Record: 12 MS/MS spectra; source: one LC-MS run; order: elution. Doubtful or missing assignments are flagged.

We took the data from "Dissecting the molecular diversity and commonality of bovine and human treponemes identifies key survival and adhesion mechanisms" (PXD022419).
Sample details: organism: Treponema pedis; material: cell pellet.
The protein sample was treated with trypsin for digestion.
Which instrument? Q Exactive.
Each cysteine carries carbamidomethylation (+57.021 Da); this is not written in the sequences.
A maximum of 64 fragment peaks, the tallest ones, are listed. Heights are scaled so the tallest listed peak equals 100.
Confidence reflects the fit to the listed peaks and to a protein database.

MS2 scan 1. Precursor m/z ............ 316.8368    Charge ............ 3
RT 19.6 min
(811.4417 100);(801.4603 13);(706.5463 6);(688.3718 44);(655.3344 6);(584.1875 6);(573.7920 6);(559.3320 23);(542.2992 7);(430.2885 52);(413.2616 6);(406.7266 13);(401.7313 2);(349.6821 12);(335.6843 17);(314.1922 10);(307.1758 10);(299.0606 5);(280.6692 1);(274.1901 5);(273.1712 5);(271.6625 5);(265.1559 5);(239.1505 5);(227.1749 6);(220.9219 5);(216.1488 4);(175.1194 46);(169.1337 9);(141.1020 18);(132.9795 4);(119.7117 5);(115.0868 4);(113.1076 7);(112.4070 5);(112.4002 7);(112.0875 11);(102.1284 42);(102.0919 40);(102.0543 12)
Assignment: M[Oxidation]IEEVRR, probability 99%
Modifications: oxidation on M1
Mass error: +2.9 ppm
What each peak is:
m/z 175.1194: y1
m/z 430.2885: y3
m/z 559.3320: y4
m/z 688.3718: y5
m/z 801.4603: y6
m/z 314.1922: y2-NH3
m/z 413.2616: y3-NH3
m/z 335.6843: y5-H2O 2+
m/z 102.0543: imm. E
m/z 112.0875: imm. R-NH3

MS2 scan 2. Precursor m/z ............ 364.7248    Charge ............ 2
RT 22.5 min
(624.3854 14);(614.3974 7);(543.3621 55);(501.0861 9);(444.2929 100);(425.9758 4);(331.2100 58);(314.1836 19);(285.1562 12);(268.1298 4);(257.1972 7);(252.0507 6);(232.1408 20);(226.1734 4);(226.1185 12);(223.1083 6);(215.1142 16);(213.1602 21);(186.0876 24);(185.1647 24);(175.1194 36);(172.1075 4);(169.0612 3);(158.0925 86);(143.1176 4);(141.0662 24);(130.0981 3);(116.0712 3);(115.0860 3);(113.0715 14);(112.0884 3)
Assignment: NAVIVGR, probability 99%
Modifications: none
Mass error: +1.3 ppm
What each peak is:
m/z 175.1194: y1
m/z 232.1408: y2
m/z 331.2100: y3
m/z 444.2929: y4
m/z 543.3621: y5
m/z 614.3974: y6
m/z 186.0876: b2
m/z 285.1562: b3
m/z 215.1142: y2-NH3
m/z 314.1836: y3-NH3
m/z 169.0612: b2-NH3
m/z 268.1298: b3-NH3
m/z 158.0925: a2
m/z 185.1647: int. VI-CO
m/z 213.1602: int. VI
m/z 112.0884: imm. R-NH3

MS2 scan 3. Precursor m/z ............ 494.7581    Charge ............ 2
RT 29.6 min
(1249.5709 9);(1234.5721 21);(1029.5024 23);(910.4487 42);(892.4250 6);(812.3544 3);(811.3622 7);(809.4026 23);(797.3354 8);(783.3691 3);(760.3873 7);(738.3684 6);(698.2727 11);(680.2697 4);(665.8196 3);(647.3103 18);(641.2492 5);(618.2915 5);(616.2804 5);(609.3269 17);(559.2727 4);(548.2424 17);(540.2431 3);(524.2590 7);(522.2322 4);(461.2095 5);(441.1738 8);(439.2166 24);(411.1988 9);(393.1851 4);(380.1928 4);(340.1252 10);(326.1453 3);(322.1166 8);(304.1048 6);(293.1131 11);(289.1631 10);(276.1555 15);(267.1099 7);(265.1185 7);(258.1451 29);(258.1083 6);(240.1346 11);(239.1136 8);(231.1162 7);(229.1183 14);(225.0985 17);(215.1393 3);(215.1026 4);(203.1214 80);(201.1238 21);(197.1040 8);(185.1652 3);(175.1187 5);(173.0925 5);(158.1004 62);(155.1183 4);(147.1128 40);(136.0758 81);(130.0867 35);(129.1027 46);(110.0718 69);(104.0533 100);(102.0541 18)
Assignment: DIIVSGDGGR, probability 90%
Modifications: none
Mass error: +3.2 ppm
What each peak is:
m/z 175.1187: y1
m/z 289.1631: y3
m/z 461.2095: y5
m/z 548.2424: y6
m/z 647.3103: y7
m/z 760.3873: y8
m/z 229.1183: b2
m/z 201.1238: a2
Further peaks fit a co-eluting peptide: MVDSHTAEGLYEK (3+), giving y1 147.1128, b2 231.1162, y2 276.1555, y3 439.2166, y5 609.3269, y6 738.3684, y7 809.4026, y8 910.4487, y11 1249.5709

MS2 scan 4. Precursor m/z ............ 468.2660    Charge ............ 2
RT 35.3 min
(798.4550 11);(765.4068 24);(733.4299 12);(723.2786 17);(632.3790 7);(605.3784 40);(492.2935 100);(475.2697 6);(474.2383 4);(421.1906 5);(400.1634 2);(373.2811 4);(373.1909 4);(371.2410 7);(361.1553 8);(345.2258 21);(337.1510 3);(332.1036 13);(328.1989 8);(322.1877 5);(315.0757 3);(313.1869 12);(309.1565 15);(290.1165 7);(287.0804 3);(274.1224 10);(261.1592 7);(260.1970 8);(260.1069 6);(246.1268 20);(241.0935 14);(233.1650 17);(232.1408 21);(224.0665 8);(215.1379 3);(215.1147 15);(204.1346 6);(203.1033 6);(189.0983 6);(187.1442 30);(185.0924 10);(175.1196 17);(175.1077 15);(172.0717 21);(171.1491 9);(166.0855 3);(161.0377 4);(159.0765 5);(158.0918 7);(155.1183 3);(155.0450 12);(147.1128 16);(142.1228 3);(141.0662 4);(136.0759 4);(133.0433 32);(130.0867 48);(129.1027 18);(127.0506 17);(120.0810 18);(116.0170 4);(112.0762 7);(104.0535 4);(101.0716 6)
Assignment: TTTGMALLK, probability 99%
Modifications: none
Mass error: +1.8 ppm
What each peak is:
m/z 147.1128: y1
m/z 260.1970: y2
m/z 373.2811: y3
m/z 632.3790: y6
m/z 733.4299: y7
m/z 203.1033: b2
m/z 129.1027: y1-H2O
m/z 130.0867: y1-NH3
m/z 185.0924: b2-H2O
m/z 175.1077: a2
m/z 104.0535: imm. M
Further peaks fit a co-eluting peptide: GNCIFIGR (2+), giving b2 172.0717, y1 175.1196, y2 232.1408, b3 332.1036, y3 345.2258, y4 492.2935, y5 605.3784, y6 765.4068

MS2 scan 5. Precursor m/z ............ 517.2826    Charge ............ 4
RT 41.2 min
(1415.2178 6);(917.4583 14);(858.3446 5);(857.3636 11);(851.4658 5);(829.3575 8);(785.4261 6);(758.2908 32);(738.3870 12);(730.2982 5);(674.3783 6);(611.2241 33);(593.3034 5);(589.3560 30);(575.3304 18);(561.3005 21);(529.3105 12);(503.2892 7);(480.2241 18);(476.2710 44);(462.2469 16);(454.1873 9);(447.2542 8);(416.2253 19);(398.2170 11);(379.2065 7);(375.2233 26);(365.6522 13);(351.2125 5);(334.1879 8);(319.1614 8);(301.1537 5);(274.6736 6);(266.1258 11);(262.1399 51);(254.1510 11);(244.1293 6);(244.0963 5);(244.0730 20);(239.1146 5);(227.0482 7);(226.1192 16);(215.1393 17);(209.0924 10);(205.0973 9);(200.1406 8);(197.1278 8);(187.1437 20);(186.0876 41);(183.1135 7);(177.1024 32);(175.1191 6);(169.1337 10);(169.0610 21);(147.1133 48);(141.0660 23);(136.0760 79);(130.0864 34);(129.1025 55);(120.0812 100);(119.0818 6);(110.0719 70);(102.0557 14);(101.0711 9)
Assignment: ANLPVHQIYINEINKGDK, probability 90%
Modifications: none
Mass error: +2.7 ppm
What each peak is:
m/z 147.1133: y1
m/z 262.1399: y2
m/z 319.1614: y3
m/z 447.2542: y4
m/z 561.3005: y5
m/z 674.3783: y6
m/z 917.4583: y8
m/z 186.0876: b2
m/z 575.3304: b10 2+
m/z 129.1025: y1-H2O
m/z 130.0864: y1-NH3
m/z 244.1293: y2-H2O
m/z 301.1537: y3-H2O
m/z 785.4261: y7-H2O
m/z 169.0610: b2-NH3
m/z 334.1879: int. PVH
m/z 379.2065: int. HQI
m/z 462.2469: int. PVHQ
m/z 101.0711: imm. Q
m/z 102.0557: imm. E
m/z 110.0719: imm. H
m/z 136.0760: imm. Y

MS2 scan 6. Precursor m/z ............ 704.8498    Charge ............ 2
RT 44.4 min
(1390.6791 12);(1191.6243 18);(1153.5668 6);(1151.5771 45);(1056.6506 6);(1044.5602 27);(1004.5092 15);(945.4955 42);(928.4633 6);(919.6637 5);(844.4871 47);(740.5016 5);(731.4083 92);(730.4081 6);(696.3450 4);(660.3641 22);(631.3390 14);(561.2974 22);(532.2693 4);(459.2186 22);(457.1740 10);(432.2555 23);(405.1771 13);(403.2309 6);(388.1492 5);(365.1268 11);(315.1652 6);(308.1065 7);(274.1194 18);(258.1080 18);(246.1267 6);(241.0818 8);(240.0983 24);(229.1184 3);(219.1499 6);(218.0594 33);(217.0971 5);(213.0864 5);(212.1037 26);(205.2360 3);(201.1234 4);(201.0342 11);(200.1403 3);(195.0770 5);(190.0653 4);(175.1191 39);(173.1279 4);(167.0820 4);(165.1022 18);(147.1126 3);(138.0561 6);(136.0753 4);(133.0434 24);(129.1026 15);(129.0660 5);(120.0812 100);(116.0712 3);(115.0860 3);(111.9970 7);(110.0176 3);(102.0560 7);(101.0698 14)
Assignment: GCFVNTVVEVER, probability 99%
Modifications: only the fixed ones
Mass error: +2.4 ppm
What each peak is:
m/z 175.1191: y1
m/z 403.2309: y3
m/z 532.2693: y4
m/z 631.3390: y5
m/z 730.4081: y6
m/z 945.4955: y8
m/z 1044.5602: y9
m/z 1191.6243: y10
m/z 218.0594: b2
m/z 365.1268: b3
m/z 928.4633: y8-NH3
m/z 190.0653: a2
m/z 696.3450: precursor-NH3 2+
m/z 315.1652: int. VNT
m/z 102.0560: imm. E
m/z 120.0812: imm. F
m/z 133.0434: imm. C(cam)

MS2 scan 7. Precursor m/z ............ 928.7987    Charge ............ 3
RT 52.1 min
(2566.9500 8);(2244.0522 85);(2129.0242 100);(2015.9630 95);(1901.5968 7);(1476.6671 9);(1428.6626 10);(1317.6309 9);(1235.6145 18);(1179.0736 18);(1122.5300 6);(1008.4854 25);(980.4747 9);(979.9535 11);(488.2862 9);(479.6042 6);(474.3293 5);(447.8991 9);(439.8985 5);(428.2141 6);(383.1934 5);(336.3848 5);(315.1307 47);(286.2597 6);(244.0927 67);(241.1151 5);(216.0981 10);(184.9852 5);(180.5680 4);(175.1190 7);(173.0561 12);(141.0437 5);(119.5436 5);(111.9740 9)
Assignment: DGAAILDIGGESTRPGSTPVSAEDEIAR, probability 90%
Modifications: none
Mass error: +6.1 ppm
What each peak is:
m/z 175.1190: y1
m/z 488.2862: y4
m/z 2015.9630: y20
m/z 1008.4854: y20 2+
m/z 2129.0242: y21
m/z 2244.0522: y22
m/z 1122.5300: y22 2+
m/z 1179.0736: y23 2+
m/z 1235.6145: y24 2+
m/z 173.0561: b2
m/z 244.0927: b3
m/z 315.1307: b4
m/z 428.2141: b5
m/z 216.0981: a3

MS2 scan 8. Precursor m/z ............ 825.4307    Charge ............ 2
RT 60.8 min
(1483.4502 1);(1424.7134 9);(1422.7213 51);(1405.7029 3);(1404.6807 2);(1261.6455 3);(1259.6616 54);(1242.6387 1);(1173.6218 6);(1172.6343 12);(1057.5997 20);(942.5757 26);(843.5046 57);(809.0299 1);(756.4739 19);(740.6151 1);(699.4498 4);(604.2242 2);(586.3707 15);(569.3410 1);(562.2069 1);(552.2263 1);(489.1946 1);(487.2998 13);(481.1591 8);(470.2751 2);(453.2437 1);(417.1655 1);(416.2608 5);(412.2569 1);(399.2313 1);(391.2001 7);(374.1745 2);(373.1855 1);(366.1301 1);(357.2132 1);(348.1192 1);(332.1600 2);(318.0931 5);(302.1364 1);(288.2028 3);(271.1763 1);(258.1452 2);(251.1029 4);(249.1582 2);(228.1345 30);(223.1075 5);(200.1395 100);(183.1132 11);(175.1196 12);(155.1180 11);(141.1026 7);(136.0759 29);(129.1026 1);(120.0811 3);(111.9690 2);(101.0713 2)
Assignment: NIYSDDVSGIVAQLR, probability 99%
Modifications: none
Mass error: +2.9 ppm
What each peak is:
m/z 175.1196: y1
m/z 288.2028: y2
m/z 416.2608: y3
m/z 487.2998: y4
m/z 586.3707: y5
m/z 699.4498: y6
m/z 756.4739: y7
m/z 843.5046: y8
m/z 942.5757: y9
m/z 1057.5997: y10
m/z 1172.6343: y11
m/z 1259.6616: y12
m/z 1422.7213: y13
m/z 228.1345: b2
m/z 391.2001: b3
m/z 271.1763: y2-NH3
m/z 399.2313: y3-NH3
m/z 470.2751: y4-NH3
m/z 569.3410: y5-NH3
m/z 1242.6387: y12-NH3
m/z 1405.7029: y13-NH3
m/z 373.1855: b3-H2O
m/z 374.1745: b3-NH3
m/z 200.1395: a2
m/z 223.1075: int. YS-CO
m/z 251.1029: int. YS
m/z 258.1452: int. SGI
m/z 302.1364: int. DVS
m/z 318.0931: int. SDD
m/z 348.1192: int. YSD-H2O
m/z 357.2132: int. VSGI
m/z 366.1301: int. YSD
m/z 412.2569: int. IVAQ
m/z 417.1655: int. SDDV
m/z 481.1591: int. YSDD
m/z 101.0713: imm. Q
m/z 136.0759: imm. Y

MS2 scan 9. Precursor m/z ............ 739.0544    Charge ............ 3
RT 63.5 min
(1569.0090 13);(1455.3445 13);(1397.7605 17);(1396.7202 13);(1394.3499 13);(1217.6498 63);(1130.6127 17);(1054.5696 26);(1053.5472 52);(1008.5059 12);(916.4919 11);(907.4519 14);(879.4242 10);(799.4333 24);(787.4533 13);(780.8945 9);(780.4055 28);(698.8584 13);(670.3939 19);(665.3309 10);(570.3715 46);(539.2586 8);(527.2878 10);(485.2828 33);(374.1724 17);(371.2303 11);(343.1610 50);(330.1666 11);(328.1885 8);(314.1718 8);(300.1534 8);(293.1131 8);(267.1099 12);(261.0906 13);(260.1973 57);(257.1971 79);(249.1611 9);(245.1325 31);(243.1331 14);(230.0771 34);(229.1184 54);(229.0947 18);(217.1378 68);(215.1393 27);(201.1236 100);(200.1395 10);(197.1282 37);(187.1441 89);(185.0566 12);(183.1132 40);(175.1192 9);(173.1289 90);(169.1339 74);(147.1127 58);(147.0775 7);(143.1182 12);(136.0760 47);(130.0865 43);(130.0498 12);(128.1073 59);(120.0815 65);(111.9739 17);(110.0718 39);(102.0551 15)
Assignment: VTLDNLYETIHEGEVLELK, probability 90%
Modifications: none
Mass error: -0.3 ppm
What each peak is:
m/z 147.1127: y1
m/z 260.1973: y2
m/z 787.4533: y7
m/z 916.4919: y8
m/z 1053.5472: y9
m/z 527.2878: y9 2+
m/z 1396.7202: y12
m/z 698.8584: y12 2+
m/z 780.4055: y13 2+
m/z 201.1236: b2
m/z 130.0865: y1-NH3
m/z 371.2303: y3-H2O
m/z 183.1132: b2-H2O
m/z 173.1289: a2
m/z 330.1666: int. TLD
m/z 343.1610: int. LDN
m/z 102.0551: imm. E
m/z 110.0718: imm. H
m/z 136.0760: imm. Y

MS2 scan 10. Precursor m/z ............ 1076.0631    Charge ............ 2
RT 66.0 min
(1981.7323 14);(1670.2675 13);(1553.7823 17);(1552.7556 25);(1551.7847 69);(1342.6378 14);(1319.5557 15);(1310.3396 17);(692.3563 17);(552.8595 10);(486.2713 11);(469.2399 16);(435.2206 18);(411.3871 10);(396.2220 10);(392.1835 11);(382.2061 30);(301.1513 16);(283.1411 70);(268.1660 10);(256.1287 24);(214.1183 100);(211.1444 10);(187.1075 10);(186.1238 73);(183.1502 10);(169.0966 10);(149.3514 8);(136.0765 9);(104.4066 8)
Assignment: NVSVSIPLGAFTCITGVSGSGK, probability 60%
What each peak is:
m/z 435.2206: y5
m/z 692.3563: y8
m/z 1551.7847: y16
m/z 214.1183: b2
m/z 301.1513: b3
m/z 187.1075: y2-NH3
m/z 283.1411: b3-H2O
m/z 382.2061: b4-H2O
m/z 469.2399: b5-H2O
m/z 186.1238: a2
m/z 183.1502: int. IP-CO
m/z 211.1444: int. IP
m/z 268.1660: int. PLG
m/z 486.2713: int. PLGAF

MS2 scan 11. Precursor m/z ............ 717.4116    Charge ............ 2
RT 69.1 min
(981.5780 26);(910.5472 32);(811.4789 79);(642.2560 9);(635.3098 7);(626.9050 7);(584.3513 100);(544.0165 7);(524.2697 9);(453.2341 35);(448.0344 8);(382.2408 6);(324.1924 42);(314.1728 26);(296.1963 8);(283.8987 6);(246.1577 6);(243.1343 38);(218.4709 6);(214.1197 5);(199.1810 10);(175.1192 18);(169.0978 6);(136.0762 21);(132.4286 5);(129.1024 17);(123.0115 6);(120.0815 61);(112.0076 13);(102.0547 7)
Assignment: [Gln->pyro-Glu]-QVLEAVNLPLQAR, probability 99%
Modifications: cyclisation to pyroglutamate on the N-terminus
Mass error: +3.4 ppm
What each peak is:
m/z 175.1192: y1
m/z 246.1577: y2
m/z 584.3513: y5
m/z 811.4789: y7
m/z 910.5472: y8
m/z 981.5780: y9
m/z 324.1924: b3
m/z 453.2341: b4
m/z 524.2697: b5
m/z 296.1963: a3
m/z 214.1197: int. VN
m/z 243.1343: int. LE
m/z 314.1728: int. LEA
m/z 102.0547: imm. E

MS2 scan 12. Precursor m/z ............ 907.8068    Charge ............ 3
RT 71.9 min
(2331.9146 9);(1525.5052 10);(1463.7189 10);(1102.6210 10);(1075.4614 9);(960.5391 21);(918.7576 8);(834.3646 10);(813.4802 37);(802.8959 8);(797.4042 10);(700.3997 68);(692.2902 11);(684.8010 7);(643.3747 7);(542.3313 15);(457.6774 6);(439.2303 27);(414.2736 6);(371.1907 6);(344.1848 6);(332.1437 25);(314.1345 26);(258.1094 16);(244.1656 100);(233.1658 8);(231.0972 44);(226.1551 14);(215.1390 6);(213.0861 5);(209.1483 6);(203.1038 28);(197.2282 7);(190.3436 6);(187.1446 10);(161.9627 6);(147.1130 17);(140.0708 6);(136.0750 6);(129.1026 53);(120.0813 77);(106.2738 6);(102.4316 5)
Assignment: TETLEQLLKEDGFDAAFIGTGAGLPK, probability 90%
Modifications: none
Mass error: +2.8 ppm
What each peak is:
m/z 147.1130: y1
m/z 244.1656: y2
m/z 414.2736: y4
m/z 542.3313: y6
m/z 643.3747: y7
m/z 700.3997: y8
m/z 813.4802: y9
m/z 960.5391: y10
m/z 1102.6210: y12
m/z 231.0972: b2
m/z 332.1437: b3
m/z 129.1026: y1-H2O
m/z 226.1551: y2-H2O
m/z 213.0861: b2-H2O
m/z 314.1345: b3-H2O
m/z 797.4042: b7-H2O
m/z 203.1038: a2
m/z 187.1446: int. TL-CO
m/z 215.1390: int. TL
m/z 258.1094: int. EQ
m/z 371.1907: int. LEQ
m/z 120.0813: imm. F